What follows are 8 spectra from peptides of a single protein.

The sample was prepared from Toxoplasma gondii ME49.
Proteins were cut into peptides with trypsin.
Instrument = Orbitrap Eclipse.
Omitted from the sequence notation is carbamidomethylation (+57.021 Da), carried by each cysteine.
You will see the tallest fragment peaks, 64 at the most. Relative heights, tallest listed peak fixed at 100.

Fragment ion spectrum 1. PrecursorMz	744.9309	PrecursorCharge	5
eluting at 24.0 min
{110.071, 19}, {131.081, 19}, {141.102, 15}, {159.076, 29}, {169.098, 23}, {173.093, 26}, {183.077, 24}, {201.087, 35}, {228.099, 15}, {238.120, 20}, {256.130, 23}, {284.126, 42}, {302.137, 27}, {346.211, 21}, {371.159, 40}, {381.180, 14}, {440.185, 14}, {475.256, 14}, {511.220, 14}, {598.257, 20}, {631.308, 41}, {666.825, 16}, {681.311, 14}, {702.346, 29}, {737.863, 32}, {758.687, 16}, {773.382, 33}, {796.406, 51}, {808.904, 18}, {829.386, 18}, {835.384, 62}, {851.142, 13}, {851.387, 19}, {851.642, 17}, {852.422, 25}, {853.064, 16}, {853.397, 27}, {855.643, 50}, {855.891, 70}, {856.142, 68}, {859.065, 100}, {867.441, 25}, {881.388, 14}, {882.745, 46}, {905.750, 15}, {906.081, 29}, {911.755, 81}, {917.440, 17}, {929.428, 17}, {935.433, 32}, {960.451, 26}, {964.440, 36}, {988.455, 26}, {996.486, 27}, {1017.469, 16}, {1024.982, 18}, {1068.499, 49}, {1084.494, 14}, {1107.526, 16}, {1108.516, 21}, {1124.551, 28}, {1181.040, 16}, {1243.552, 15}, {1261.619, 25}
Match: EATPASDSASASAAGSSHSESESAAAAAHQEAPSHEAQK
Confidence: 0.99
Annotation: y3 346.211 | y4 475.256 | y7 796.406 | y8 867.441 | y9 996.486 | y10 1124.551 | y11 1261.619 | y11^2 631.308 | y12^2 666.825 | y13^2 702.346 | y14^2 737.863 | y15^2 773.382 | y16^2 808.904 | y17^2 852.422 | y19^2 960.451 | y20^2 1024.982 | y21^2 1068.499 | y25^3 835.384 | y26^3 859.065 | y27^3 882.745 | y28^3 911.755 | y29^3 935.433 | y30^3 964.440 | y34^3 1084.494 | b2 201.087 | b3 302.137 | y10-NH3 1107.526 | y25-H2O^2 1243.552 | b2-H2O 183.077 | b3-H2O 284.126 | b4-H2O 381.180 | a2 173.093 | internal PA-CO 141.102 | internal PA 169.098 | internal PAS-H2O 238.120 | internal PAS 256.130 | internal PASD 371.159 | imm H 110.071

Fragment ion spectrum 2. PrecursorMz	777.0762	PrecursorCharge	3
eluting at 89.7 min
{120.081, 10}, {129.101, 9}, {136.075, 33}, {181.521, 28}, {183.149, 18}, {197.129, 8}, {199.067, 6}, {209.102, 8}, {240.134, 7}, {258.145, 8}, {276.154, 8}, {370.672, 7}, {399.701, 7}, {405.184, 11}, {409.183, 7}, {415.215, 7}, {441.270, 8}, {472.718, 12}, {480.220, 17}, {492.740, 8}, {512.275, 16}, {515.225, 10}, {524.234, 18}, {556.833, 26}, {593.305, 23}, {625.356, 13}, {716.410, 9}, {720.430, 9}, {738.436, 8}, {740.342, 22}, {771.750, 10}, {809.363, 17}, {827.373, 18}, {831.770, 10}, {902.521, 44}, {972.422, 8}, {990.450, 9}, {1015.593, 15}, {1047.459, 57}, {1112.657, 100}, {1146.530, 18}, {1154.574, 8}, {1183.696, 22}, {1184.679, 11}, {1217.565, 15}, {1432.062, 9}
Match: AHAEALM[Oxidation]SYGVAPLSVDILVEK
Confidence: 0.99
Annotation: y2 276.154 | y8 902.521 | y9 1015.593 | y10 1112.657 | y10^2 556.833 | y11 1183.696 | b2 209.102 | b4 409.183 | b5 480.220 | b6 593.305 | b7 740.342 | b7^2 370.672 | b8 827.373 | b10 1047.459 | b10^2 524.234 | b11 1146.530 | b12 1217.565 | y1-H2O 129.101 | y2-H2O 258.145 | b8-H2O 809.363 | b8-H2O^2 405.184 | b9-H2O 972.422 | b10-H2O^2 515.225 | internal VDIL 441.270 | internal PLSVD 512.275 | internal PLSVDI 625.356 | imm Y 136.075

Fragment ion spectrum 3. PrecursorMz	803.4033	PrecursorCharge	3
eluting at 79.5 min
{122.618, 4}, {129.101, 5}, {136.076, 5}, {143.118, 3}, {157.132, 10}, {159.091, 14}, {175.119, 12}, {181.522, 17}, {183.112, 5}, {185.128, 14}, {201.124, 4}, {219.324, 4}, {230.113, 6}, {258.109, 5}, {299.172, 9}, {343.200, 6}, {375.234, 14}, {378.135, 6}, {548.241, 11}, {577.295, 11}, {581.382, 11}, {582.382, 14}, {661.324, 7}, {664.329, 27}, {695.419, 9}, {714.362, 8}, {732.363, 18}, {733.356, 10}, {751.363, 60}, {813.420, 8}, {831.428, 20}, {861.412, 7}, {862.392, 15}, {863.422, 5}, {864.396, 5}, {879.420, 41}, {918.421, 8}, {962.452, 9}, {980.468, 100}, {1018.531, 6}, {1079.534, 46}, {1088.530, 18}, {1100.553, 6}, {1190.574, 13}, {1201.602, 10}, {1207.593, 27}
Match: ALVTEM[Oxidation]AVAEGIQVTQSSSDTVR
Confidence: 0.99
Annotation: y1 175.119 | y3 375.234 | y5 577.295 | y6 664.329 | y7 751.363 | y8 879.420 | y9 980.468 | y10 1079.534 | y11 1207.593 | b2 185.128 | b6 661.324 | b7 732.363 | b8 831.428 | b11 1088.530 | b12 1201.602 | y7-H2O 733.356 | y8-H2O 861.412 | y8-NH3 862.392 | y9-H2O 962.452 | y11-NH3 1190.574 | b8-H2O 813.420 | a2 157.132 | internal VT-H2O 183.112 | internal VT 201.124 | internal TQ 230.113 | internal AEG 258.109 | internal GIQ 299.172 | internal TEM[Oxidation] 378.135

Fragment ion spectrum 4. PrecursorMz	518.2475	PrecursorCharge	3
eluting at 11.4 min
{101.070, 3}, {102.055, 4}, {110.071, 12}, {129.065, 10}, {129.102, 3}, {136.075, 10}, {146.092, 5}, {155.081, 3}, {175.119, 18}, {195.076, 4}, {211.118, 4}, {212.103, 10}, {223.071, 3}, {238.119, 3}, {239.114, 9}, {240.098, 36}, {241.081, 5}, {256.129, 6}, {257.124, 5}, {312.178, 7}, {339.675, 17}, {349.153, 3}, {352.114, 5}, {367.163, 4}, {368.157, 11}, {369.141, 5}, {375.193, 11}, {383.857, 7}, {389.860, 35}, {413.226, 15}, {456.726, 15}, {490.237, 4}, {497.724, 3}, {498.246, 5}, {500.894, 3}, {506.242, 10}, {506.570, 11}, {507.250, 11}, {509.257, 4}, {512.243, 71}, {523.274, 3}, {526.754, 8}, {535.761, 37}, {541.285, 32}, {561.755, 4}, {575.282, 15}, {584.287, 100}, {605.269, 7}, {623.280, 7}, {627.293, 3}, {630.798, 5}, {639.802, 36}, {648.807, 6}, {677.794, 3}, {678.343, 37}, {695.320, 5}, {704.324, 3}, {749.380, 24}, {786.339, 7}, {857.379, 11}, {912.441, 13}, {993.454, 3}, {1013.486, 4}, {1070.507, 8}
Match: QQEPGTYAHQTHR
Confidence: 0.99
Annotation: y1 175.119 | y2 312.178 | y3 413.226 | y4 541.285 | y5 678.343 | y5^2 339.675 | y6 749.380 | y6^2 375.193 | y7 912.441 | y7^2 456.726 | y8 1013.486 | y8^2 507.250 | y9 1070.507 | y9^2 535.761 | y10^2 584.287 | y10^3 389.860 | y11^2 648.807 | b2 257.124 | y4-H2O 523.274 | y8-H2O^2 498.246 | y9-H2O^2 526.754 | y10-H2O^2 575.282 | y11-H2O^2 639.802 | y12-NH3^2 704.324 | b2-H2O 239.114 | b2-NH3 240.098 | b3-H2O 368.157 | b3-NH3 369.141 | b6-H2O 623.280 | b7-H2O 786.339 | b8-H2O 857.379 | b9-H2O^2 497.724 | b10-H2O^2 561.755 | a1 101.070 | parent-H2O^3 512.243 | internal PG 155.081 | internal PGT-H2O 238.119 | internal PGT 256.129 | internal PGTYAH 627.293 | imm E 102.055 | imm H 110.071 | imm Y 136.075

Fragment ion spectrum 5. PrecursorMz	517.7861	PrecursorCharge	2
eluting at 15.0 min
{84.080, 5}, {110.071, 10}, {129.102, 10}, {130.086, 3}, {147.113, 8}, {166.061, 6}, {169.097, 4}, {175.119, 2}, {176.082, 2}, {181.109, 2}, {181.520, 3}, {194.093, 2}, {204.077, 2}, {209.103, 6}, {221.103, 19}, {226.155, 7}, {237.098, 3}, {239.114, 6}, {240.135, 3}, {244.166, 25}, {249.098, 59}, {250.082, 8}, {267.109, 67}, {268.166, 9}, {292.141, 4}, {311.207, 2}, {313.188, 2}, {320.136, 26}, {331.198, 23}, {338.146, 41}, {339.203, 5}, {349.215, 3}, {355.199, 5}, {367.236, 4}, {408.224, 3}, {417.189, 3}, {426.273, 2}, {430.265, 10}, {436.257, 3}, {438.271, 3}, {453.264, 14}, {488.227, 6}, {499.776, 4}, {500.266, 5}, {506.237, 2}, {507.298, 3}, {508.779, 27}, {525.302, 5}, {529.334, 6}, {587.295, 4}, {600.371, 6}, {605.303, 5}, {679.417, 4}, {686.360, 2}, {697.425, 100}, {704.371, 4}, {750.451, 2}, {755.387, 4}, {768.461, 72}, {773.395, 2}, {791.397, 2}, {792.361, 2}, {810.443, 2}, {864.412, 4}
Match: EHAPAVVSPK
Confidence: 0.99
Annotation: y1 147.113 | y2 244.166 | y3 331.198 | y4 430.265 | y5 529.334 | y6 600.371 | y7 697.425 | y7^2 349.215 | y8 768.461 | y9^2 453.264 | b2 267.109 | b3 338.146 | b5 506.237 | b6 605.303 | b7 704.371 | b8 791.397 | y1-H2O 129.102 | y1-NH3 130.086 | y2-H2O 226.155 | y3-H2O 313.188 | y7-H2O 679.417 | y8-H2O 750.451 | b2-H2O 249.098 | b3-H2O 320.136 | b4-H2O 417.189 | b5-H2O 488.227 | b6-H2O 587.295 | b7-H2O 686.360 | b8-H2O 773.395 | a2 239.114 | parent-H2O^2 508.779 | internal AP 169.097 | internal HA-CO 181.109 | internal HA 209.103 | internal APA 240.135 | internal PAV 268.166 | internal APAV 339.203 | internal PAVV 367.236 | imm K-NH3 84.080 | imm H 110.071

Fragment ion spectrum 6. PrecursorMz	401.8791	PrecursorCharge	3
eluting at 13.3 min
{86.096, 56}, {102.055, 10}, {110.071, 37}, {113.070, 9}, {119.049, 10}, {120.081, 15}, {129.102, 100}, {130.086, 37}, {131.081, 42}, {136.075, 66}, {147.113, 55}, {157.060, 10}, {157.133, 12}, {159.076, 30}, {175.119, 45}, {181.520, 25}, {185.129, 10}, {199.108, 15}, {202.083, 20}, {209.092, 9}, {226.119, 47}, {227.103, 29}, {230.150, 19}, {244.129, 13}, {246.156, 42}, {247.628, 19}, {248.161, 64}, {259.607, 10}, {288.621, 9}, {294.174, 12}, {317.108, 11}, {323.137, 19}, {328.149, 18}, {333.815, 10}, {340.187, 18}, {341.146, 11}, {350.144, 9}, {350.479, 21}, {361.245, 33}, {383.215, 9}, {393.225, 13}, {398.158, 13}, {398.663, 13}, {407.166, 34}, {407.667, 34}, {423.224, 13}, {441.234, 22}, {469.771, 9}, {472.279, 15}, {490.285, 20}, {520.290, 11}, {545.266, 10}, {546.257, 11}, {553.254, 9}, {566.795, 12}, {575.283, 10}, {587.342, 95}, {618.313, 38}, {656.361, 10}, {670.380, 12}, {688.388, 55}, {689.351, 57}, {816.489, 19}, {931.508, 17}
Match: ASNDKTPELTK
Confidence: 0.99
Annotation: y1 147.113 | y2 248.161 | y3 361.245 | y4 490.285 | y5 587.342 | y5^2 294.174 | y6 688.388 | y7 816.489 | y8 931.508 | y10^2 566.795 | b2 159.076 | y1-H2O 129.102 | y1-NH3 130.086 | y2-H2O 230.150 | y4-H2O 472.279 | y6-H2O 670.380 | a2 131.081 | internal SND 317.108 | internal TPE 328.149 | internal PEL 340.187 | internal TPEL 441.234 | imm L/I 86.096 | imm E 102.055

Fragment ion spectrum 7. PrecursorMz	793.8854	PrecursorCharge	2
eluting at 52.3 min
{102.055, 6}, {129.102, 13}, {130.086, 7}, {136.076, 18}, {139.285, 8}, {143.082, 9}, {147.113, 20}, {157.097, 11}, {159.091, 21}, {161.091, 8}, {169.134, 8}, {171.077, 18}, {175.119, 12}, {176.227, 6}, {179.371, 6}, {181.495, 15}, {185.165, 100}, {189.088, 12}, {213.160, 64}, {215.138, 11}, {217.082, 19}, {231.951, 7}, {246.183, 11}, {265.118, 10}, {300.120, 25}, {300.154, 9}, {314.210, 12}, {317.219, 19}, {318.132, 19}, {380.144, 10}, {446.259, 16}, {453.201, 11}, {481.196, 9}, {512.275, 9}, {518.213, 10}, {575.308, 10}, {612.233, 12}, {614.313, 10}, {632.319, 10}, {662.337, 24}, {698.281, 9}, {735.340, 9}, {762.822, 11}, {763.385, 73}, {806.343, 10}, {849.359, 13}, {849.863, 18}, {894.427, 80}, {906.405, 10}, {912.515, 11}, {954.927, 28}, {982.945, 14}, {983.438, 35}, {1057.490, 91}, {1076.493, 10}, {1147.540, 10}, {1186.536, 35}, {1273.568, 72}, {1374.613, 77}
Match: VLTSEYMTSEEAVK
Confidence: 0.99
Annotation: y1 147.113 | y2 246.183 | y3 317.219 | y4 446.259 | y5 575.308 | y6 662.337 | y7 763.385 | y8 894.427 | y9 1057.490 | y10 1186.536 | y11 1273.568 | y12 1374.613 | b2 213.160 | b3 314.210 | y1-H2O 129.102 | y1-NH3 130.086 | y13-H2O^2 735.340 | b5-H2O 512.275 | a2 185.165 | internal TS-CO 161.091 | internal TS-H2O 171.077 | internal TS 189.088 | internal LT 215.138 | internal SE 217.082 | internal TSE-H2O 300.120 | internal EAV 300.154 | internal TSE 318.132 | internal SEY 380.144 | internal TSEY 481.196 | imm E 102.055 | imm Y 136.076

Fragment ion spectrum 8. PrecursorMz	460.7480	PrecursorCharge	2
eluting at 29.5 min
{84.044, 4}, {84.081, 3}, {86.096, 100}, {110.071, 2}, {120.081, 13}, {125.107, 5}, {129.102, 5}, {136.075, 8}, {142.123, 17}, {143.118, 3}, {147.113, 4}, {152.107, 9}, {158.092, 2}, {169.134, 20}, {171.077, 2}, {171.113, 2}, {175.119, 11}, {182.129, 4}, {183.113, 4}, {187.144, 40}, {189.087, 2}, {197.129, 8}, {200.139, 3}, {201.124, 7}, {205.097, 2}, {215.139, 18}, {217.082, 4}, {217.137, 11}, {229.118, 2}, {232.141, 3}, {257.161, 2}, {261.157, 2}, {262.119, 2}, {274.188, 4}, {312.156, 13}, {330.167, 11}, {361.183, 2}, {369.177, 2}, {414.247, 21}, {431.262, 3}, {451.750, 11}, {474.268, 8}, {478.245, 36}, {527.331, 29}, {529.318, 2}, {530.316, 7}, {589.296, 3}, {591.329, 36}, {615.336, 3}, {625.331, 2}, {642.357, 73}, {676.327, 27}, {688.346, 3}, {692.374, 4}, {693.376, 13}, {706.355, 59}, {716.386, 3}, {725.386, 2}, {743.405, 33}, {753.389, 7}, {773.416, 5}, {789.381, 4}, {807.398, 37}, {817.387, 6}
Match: LTDLGM[Oxidation]VR
Confidence: 0.99
Annotation: y1 175.119 | y2 274.188 | y4 478.245 | y5 591.329 | y6 706.355 | y7 807.398 | b2 215.139 | b3 330.167 | y1-NH3 158.092 | y2-NH3 257.161 | y4-CH4SO 414.247 | y5-CH4SO 527.331 | y6-CH4SO 642.357 | y6-H2O 688.346 | y7-CH4SO 743.405 | b2-H2O 197.129 | b3-H2O 312.156 | a2 187.144 | internal LG-CO 143.118 | internal LG 171.113 | internal TD-CO 189.087 | internal DL-CO 201.124 | internal TD 217.082 | internal DL 229.118 | imm L/I 86.096

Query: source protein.
Trichohyalin (TGME49_225200, S8EXC3).